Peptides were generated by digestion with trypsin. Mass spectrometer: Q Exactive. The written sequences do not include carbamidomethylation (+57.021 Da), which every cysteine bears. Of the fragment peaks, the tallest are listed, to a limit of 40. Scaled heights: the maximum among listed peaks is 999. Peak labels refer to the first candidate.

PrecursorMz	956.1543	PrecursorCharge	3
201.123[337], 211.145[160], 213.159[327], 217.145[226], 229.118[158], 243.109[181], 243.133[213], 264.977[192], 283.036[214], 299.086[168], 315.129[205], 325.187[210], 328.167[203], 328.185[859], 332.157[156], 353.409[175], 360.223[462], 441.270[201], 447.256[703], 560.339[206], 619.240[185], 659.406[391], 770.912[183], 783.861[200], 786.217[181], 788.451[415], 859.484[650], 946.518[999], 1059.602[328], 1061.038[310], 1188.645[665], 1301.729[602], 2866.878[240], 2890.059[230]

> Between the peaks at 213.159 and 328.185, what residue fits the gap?
The peaks are 115.026 apart, matching aspartate (D) with residue mass 115.027.

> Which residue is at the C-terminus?
Lysine, i.e. K.

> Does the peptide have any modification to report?
Negative.

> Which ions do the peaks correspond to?
y3+ at 360.223 | y4+ at 447.256 | y5+ at 560.339 | y6+ at 659.406 | y7+ at 788.451 | y8+ at 859.484 | y9+ at 946.518 | y10+ at 1059.602 | y11+ at 1188.645 | y12+ at 1301.729 | b2+ at 213.159 | b3+ at 328.185 | b4+ at 441.270 | internal IS at 201.123 | internal DI at 229.118 | internal NQ at 243.109 | internal IE at 243.133

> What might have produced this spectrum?
LVDISYGGENGFNQAIELSAEVLSNVK
Probability: 99%
Close rivals: none close